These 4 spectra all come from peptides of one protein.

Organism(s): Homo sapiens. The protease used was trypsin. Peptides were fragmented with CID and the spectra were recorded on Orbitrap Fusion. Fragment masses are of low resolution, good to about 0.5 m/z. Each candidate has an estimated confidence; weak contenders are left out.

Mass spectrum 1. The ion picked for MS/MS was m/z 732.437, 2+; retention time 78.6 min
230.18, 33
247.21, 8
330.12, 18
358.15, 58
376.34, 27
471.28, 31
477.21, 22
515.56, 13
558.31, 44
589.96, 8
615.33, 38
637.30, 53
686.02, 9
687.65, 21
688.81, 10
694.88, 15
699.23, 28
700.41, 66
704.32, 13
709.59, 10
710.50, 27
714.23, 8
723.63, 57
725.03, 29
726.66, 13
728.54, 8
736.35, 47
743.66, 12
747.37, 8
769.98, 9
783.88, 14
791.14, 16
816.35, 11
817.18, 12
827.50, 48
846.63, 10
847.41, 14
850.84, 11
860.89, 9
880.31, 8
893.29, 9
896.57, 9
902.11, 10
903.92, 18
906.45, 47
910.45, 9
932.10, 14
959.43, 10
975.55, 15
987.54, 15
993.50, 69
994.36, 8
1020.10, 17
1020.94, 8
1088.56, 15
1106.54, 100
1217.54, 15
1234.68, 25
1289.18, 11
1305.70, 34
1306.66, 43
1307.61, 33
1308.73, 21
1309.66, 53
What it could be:
#1 (tmt)-QLSGIVC(cam)TK(tmt) [very strong]
Fragment assignments:
230.18, 33 ?
247.21, 8 ?
330.12, 18 a1
358.15, 58 b1
376.34, 27 y1
471.28, 31 b2
477.21, 22 y2
515.56, 13 ?
558.31, 44 b3
589.96, 8 ?
615.33, 38 b4
637.30, 53 y3
686.02, 9 ?
687.65, 21 ?
688.81, 10 ?
694.88, 15 ?
699.23, 28 ?
700.41, 66 ?
704.32, 13 ?
709.59, 10 ?
710.50, 27 ?
714.23, 8 ?
723.63, 57 precursor-18^2
725.03, 29 ?
726.66, 13 ?
728.54, 8 b5
736.35, 47 y4
743.66, 12 ?
747.37, 8 ?
769.98, 9 ?
783.88, 14 ?
791.14, 16 ?
816.35, 11 ?
817.18, 12 ?
827.50, 48 b6
846.63, 10 ?
847.41, 14 ?
850.84, 11 ?
860.89, 9 ?
880.31, 8 ?
893.29, 9 ?
896.57, 9 ?
902.11, 10 ?
903.92, 18 ?
906.45, 47 y6
910.45, 9 ?
932.10, 14 ?
959.43, 10 ?
975.55, 15 ?
987.54, 15 b7
993.50, 69 y7
994.36, 8 y7 isotope
1020.10, 17 ?
1020.94, 8 ?
1088.56, 15 b8
1106.54, 100 y8
1217.54, 15 ?
1234.68, 25 ?
1289.18, 11 ?
1305.70, 34 ?
1306.66, 43 ?
1307.61, 33 ?
1308.73, 21 ?
1309.66, 53 ?

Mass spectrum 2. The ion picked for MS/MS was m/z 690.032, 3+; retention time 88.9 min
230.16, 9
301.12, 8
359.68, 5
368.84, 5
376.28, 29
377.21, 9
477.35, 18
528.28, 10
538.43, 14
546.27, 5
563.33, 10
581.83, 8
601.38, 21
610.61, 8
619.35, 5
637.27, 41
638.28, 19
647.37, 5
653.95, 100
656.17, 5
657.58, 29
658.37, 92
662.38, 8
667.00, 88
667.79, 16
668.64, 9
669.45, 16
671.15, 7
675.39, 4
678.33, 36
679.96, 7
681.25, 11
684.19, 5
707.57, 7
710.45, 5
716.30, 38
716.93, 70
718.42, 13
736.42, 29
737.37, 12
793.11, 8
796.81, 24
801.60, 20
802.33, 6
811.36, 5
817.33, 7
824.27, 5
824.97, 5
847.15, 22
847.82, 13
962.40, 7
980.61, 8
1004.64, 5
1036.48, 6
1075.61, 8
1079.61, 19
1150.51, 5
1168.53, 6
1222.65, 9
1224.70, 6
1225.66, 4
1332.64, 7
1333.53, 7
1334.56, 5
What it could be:
#1 (tmt)-QMC(cam)QGQLSGIVC(cam)TK(tmt) [very strong]
Fragment assignments:
230.16, 9 ?
301.12, 8 ?
359.68, 5 ?
368.84, 5 y4^2
376.28, 29 y1
377.21, 9 y1 isotope
477.35, 18 y2
528.28, 10 ?
538.43, 14 b7^2
546.27, 5 ?
563.33, 10 ?
581.83, 8 b8^2
601.38, 21 b9-18^2
610.61, 8 ?
619.35, 5 y3-18
637.27, 41 y3
638.28, 19 y3 isotope
647.37, 5 ?
653.95, 100 ?
656.17, 5 ?
657.58, 29 ?
658.37, 92 ?
662.38, 8 ?
667.00, 88 b10^2
667.79, 16 ?
668.64, 9 ?
669.45, 16 ?
671.15, 7 ?
675.39, 4 ?
678.33, 36 ?
679.96, 7 ?
681.25, 11 ?
684.19, 5 precursor-18^3
707.57, 7 b11-18^2
710.45, 5 y11^2
716.30, 38 b11^2
716.93, 70 ?
718.42, 13 y4-18
736.42, 29 y4
737.37, 12 y4 isotope
793.11, 8 ?
796.81, 24 b12^2
801.60, 20 ?
802.33, 6 ?
811.36, 5 ?
817.33, 7 b5-17
824.27, 5 ?
824.97, 5 ?
847.15, 22 b13^2 or y13-18^2
847.82, 13 ?
962.40, 7 b6
980.61, 8 ?
1004.64, 5 ?
1036.48, 6 ?
1075.61, 8 b7
1079.61, 19 ?
1150.51, 5 ?
1168.53, 6 ?
1222.65, 9 ?
1224.70, 6 ?
1225.66, 4 ?
1332.64, 7 b10
1333.53, 7 b10 isotope
1334.56, 5 ?

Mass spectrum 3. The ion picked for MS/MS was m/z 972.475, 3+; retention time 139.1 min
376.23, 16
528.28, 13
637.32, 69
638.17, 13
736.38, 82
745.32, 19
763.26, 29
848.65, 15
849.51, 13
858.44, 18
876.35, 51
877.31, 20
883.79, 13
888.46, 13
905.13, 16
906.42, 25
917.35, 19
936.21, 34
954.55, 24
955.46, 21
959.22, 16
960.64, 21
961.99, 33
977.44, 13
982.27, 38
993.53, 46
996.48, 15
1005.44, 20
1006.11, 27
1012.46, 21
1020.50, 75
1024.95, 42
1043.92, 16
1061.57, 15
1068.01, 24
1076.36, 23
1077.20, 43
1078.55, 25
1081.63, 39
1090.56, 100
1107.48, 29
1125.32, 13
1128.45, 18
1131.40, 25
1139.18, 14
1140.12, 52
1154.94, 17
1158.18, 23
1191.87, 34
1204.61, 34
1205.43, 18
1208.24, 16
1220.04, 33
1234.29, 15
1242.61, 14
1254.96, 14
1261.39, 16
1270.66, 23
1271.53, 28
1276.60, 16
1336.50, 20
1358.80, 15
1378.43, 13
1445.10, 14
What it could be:
#1 TGPC(cam)FTVISNQMC(cam)QGQLSGIVC(cam)TK(tmt) [very strong]
Fragment assignments:
376.23, 16 y1
528.28, 13 ?
637.32, 69 y3
638.17, 13 y3 isotope
736.38, 82 y4
745.32, 19 b7-18
763.26, 29 b7
848.65, 15 ?
849.51, 13 ?
858.44, 18 b8-18
876.35, 51 b8
877.31, 20 b8 isotope
883.79, 13 ?
888.46, 13 y6-18
905.13, 16 ?
906.42, 25 y6
917.35, 19 ?
936.21, 34 ?
954.55, 24 ?
955.46, 21 ?
959.22, 16 ?
960.64, 21 ?
961.99, 33 b17^2
977.44, 13 y15^2
982.27, 38 ?
993.53, 46 y7
996.48, 15 b18-18^2
1005.44, 20 b18^2
1006.11, 27 ?
1012.46, 21 ?
1020.50, 75 y16^2
1024.95, 42 b19-18^2
1043.92, 16 ?
1061.57, 15 ?
1068.01, 24 y17-18^2
1076.36, 23 ?
1077.20, 43 y17^2
1078.55, 25 ?
1081.63, 39 b20-18^2
1090.56, 100 b20^2
1107.48, 29 ?
1125.32, 13 ?
1128.45, 18 ?
1131.40, 25 ?
1139.18, 14 ?
1140.12, 52 b21^2
1154.94, 17 ?
1158.18, 23 ?
1191.87, 34 ?
1204.61, 34 ?
1205.43, 18 ?
1208.24, 16 ?
1220.04, 33 b22^2
1234.29, 15 ?
1242.61, 14 ?
1254.96, 14 ?
1261.39, 16 ?
1270.66, 23 b23^2
1271.53, 28 ?
1276.60, 16 ?
1336.50, 20 b12
1358.80, 15 ?
1378.43, 13 ?
1445.10, 14 ?

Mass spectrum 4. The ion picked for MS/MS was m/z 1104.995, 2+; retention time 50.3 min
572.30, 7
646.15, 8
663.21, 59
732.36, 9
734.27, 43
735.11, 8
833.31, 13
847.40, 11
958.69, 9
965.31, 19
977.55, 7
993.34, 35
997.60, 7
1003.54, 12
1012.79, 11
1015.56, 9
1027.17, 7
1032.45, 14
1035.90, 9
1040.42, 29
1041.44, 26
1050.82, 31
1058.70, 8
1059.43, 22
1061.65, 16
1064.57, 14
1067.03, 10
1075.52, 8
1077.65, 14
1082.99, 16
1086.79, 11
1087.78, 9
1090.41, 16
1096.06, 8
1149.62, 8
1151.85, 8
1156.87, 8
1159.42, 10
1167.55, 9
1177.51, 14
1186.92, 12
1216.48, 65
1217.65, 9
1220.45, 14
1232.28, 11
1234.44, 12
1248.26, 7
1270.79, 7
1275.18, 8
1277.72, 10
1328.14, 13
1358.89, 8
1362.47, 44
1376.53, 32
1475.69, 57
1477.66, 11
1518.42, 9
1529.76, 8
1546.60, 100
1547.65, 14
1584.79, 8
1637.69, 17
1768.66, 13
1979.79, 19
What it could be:
#1 (tmt)-PNMC(cam)TC(cam)PSGQIAPSC(cam)GSR [very strong]
Fragment assignments:
572.30, 7 b3
646.15, 8 y6-17
663.21, 59 y6
732.36, 9 b4
734.27, 43 y7
735.11, 8 y7 isotope
833.31, 13 b5
847.40, 11 y8
958.69, 9 ?
965.31, 19 a6
977.55, 7 ?
993.34, 35 b6
997.60, 7 ?
1003.54, 12 ?
1012.79, 11 ?
1015.56, 9 ?
1027.17, 7 ?
1032.45, 14 y10
1035.90, 9 ?
1040.42, 29 ?
1041.44, 26 ?
1050.82, 31 ?
1058.70, 8 ?
1059.43, 22 ?
1061.65, 16 ?
1064.57, 14 ?
1067.03, 10 ?
1075.52, 8 ?
1077.65, 14 ?
1082.99, 16 ?
1086.79, 11 ?
1087.78, 9 ?
1090.41, 16 b7
1096.06, 8 precursor-18^2
1149.62, 8 ?
1151.85, 8 ?
1156.87, 8 ?
1159.42, 10 b8-18
1167.55, 9 ?
1177.51, 14 b8
1186.92, 12 ?
1216.48, 65 y12
1217.65, 9 y12 isotope
1220.45, 14 ?
1232.28, 11 ?
1234.44, 12 b9
1248.26, 7 ?
1270.79, 7 ?
1275.18, 8 ?
1277.72, 10 ?
1328.14, 13 ?
1358.89, 8 ?
1362.47, 44 b10
1376.53, 32 y13
1475.69, 57 b11
1477.66, 11 y14
1518.42, 9 ?
1529.76, 8 b12-17
1546.60, 100 b12
1547.65, 14 b12 isotope
1584.79, 8 ?
1637.69, 17 y15
1768.66, 13 y16
1979.79, 19 ?

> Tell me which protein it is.
Fibrillin-1 (FBN1, P35555).